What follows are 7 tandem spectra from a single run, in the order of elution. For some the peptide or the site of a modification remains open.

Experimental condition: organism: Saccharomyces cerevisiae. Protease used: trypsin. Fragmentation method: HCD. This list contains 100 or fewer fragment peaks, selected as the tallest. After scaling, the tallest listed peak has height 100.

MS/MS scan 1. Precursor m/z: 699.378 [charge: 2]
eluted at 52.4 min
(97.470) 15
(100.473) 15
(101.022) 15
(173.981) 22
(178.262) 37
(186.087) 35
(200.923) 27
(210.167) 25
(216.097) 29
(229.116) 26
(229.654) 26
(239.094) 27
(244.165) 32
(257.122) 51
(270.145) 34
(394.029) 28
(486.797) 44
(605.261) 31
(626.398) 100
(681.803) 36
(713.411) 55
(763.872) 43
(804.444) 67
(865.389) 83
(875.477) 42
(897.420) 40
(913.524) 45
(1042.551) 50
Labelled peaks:
244.165,y2
713.411,y7
913.524,y9
1042.551,y10
186.087,b2
257.122,b3
Potential peptides:
1. GQAVETVGQAGRPK [highly likely, 90%]
Modified residues: none | Matched intensity: 25% | Bond coverage: 6 of 13 | Neutral mass: 1396.741 Da

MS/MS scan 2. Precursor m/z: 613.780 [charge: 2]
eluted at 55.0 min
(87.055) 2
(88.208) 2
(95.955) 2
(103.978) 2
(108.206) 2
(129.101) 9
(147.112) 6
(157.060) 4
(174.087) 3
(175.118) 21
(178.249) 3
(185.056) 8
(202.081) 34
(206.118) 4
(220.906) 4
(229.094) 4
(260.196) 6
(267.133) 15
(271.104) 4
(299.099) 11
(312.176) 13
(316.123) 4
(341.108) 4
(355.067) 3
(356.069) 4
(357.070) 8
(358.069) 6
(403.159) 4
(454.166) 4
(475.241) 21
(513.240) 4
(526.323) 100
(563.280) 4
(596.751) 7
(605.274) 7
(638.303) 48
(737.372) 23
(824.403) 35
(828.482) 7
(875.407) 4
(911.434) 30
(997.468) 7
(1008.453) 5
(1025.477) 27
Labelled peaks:
175.118,y1
312.176,y2
475.241,y3
638.303,y4
737.372,y5
824.403,y6
911.434,y7
1025.477,y8
513.240,y8(2+)
202.081,b2
316.123,b3
403.159,b4
1008.453,y8-17
185.056,b2-17
299.099,b3-17
174.087,a2
605.274,parent-17(2+)
229.094,internal-NN
87.055,imm(N)
Potential peptides:
1. SNNSSVYYHR [almost certain, 99%]
Modified residues: none | Matched intensity: 58% | Bond coverage: 8 of 9 | Neutral mass: 1225.545 Da

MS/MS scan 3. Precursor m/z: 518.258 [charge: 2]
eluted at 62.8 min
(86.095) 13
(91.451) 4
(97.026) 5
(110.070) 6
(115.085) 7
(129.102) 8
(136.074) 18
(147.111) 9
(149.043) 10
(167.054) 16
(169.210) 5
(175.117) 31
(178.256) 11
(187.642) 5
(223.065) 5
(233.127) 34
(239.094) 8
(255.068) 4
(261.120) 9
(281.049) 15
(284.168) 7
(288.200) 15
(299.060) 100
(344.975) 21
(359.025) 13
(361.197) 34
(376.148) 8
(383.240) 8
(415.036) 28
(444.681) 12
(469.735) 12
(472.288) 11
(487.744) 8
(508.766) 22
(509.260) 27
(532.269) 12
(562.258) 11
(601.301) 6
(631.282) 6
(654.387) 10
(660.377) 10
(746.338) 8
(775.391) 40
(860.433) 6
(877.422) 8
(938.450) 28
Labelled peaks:
175.117,y1
288.200,y2
532.269,y4
660.377,y5
775.391,y6
938.450,y7
469.735,y7(2+)
261.120,b2
376.148,b3
233.127,a2
509.260,parent-18(2+)
86.095,imm(L/I)
136.074,imm(Y)
Potential peptides:
1. PYDKDEIR [almost certain, 99%]
Modified residues: none | Matched intensity: 37% | Bond coverage: 6 of 7 | Neutral mass: 1034.501 Da

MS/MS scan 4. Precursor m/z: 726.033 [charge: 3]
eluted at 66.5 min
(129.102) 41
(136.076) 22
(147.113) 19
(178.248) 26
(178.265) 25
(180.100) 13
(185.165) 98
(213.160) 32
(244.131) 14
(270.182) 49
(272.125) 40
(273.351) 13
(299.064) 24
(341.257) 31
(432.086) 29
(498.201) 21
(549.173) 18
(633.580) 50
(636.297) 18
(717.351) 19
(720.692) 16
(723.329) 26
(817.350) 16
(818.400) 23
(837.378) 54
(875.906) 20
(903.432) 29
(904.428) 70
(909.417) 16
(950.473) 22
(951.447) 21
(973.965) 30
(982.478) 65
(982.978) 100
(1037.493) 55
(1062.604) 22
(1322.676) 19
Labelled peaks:
147.113,y1
636.297,y7
723.329,y8
837.378,y9
1037.493,y11
818.400,y17(2+)
904.428,y19(2+)
982.478,y21(2+)
213.160,b2
270.182,b3
129.102,y1-18
973.965,y21-17(2+)
185.165,a2
272.125,internal-VGN(+0.98)
982.978,y21(2+) 13C
Potential peptides:
1. LVGVGN(+0.98)GKEGNISINSGSGNSSK [highly likely, 85%]
Modified residues: deamidation on N6 | Matched intensity: 60% | Bond coverage: 9 of 22 | Neutral mass: 2175.077 Da

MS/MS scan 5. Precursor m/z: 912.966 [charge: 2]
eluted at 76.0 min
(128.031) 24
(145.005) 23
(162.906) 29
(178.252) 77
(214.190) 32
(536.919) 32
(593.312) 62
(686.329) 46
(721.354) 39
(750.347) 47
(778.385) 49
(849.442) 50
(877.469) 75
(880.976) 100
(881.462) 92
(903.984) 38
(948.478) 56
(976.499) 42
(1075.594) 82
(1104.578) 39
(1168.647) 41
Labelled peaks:
750.347,y7
948.478,y9
1104.578,y11
593.312,b6
721.354,b8
778.385,b9
877.469,b10
1075.594,b12
880.976,parent-64(2+)
Potential peptides:
1. LVGGHEGAGVVVGM(+15.99)GENVK [more likely than not, 75%]
Neutral mass: 1823.917 Da

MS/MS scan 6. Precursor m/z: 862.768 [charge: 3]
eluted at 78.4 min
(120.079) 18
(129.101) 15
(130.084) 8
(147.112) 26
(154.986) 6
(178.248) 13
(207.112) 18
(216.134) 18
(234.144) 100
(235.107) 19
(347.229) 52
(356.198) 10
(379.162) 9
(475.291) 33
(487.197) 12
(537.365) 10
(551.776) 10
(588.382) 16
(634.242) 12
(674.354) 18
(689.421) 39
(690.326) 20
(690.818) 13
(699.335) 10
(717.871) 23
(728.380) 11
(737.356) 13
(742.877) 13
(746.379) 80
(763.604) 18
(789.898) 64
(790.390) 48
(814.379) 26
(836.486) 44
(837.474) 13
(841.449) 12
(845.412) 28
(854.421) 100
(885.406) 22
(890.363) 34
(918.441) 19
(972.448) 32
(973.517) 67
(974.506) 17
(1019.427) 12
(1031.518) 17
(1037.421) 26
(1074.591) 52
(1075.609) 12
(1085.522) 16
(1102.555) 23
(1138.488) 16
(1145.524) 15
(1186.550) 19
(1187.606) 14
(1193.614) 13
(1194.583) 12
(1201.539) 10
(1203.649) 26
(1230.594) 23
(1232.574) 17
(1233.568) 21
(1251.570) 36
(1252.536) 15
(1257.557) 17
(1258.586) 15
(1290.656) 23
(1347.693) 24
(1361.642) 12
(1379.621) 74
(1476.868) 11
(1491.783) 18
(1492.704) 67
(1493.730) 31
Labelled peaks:
147.112,y1
699.335,y7
814.379,y8
885.406,y9
972.448,y10
1085.522,y11
1186.550,y12
742.877,y15(2+)
918.441,b8
1031.518,b9
1102.555,b10
551.776,b10(2+)
129.101,y1-18
130.084,y1-17
Potential peptides:
1. KEITTSEEIAQVATISAN(+0.98)GDSHVGK [highly likely, 85%]
Modified residues: deamidation on N18 | Matched intensity: 14% | Bond coverage: 10 of 24 | Neutral mass: 2585.282 Da

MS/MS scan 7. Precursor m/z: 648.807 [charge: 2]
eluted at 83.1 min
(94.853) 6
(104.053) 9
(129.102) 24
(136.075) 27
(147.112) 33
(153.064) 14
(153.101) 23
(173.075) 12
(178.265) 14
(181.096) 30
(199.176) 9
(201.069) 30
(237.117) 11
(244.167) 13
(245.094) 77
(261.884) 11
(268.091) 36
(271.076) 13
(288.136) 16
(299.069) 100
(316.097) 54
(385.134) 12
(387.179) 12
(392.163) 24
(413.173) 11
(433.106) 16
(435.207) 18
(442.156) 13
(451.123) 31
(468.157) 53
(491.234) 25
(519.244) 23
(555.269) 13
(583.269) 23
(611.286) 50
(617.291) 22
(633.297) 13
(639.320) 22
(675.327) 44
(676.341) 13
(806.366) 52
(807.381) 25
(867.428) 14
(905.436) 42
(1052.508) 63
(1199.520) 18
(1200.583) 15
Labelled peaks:
147.112,y1
519.244,y4
675.327,y6
806.366,y7
905.436,y8
1052.508,y9
1199.520,y10
245.094,b2
392.163,b3
491.234,b4
129.102,y1-18
181.096,b2-64
288.136,internal-VMG
435.207,internal-FVMG
104.053,imm(M)
Potential peptides:
1. PM(+15.99)FVMGVNEEK [highly likely, 90%]
Modified residues: oxidation on M2 | Matched intensity: 40% | Bond coverage: 7 of 10 | Neutral mass: 1295.599 Da